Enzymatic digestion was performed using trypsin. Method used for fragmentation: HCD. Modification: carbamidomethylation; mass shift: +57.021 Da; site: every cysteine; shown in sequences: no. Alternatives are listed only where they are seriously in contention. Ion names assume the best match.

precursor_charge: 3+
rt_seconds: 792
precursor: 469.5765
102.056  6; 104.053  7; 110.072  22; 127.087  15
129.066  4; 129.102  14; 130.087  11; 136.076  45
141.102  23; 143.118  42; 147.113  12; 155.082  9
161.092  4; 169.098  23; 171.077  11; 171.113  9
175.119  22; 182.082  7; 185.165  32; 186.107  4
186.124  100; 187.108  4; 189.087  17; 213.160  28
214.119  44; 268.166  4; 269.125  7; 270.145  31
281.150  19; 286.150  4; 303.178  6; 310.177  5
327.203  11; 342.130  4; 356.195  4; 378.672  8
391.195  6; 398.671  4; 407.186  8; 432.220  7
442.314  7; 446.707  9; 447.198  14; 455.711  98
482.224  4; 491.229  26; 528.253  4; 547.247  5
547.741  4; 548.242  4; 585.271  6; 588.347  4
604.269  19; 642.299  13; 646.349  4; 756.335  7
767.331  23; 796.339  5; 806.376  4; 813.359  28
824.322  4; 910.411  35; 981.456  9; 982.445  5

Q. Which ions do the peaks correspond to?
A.
- Imm-E, 102.056
- Imm-H, 110.072
- internal-PG-CO, 127.087
- internal-AP-CO, 141.102
- internal-VA-CO, 143.118
- internal-PG, 155.082
- internal-AP, 169.098
- internal-VA, 171.113
- y1, 175.119
- internal-VI-CO, 185.165
- a2, 186.124
- internal-VI, 213.160
- b2, 214.119
- internal-VAP, 268.166
- internal-PGN, 269.125
- y2-H2O, 286.150
- b3-NH3, 310.177
- b3, 327.203
- y7++, 378.672
- y3, 391.195
- y8-NH3++, 398.671
- y8++, 407.186
- y9-H2O++, 446.707
- y9-NH3++, 447.198
- y9++, 455.711
- y10-H2O++, 482.224
- y10++, 491.229
- y4, 528.253
- y5, 585.271
- y6, 642.299
- y7, 756.335
- y8-NH3, 796.339
- y8, 813.359
- y9, 910.411
- y10, 981.456

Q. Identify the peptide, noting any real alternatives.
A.
  NVIVAPGNGGHSER (confident)

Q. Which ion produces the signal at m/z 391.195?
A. What appears at m/z 391.195 is y3, namely the last 3 residues (SER), charge 1+.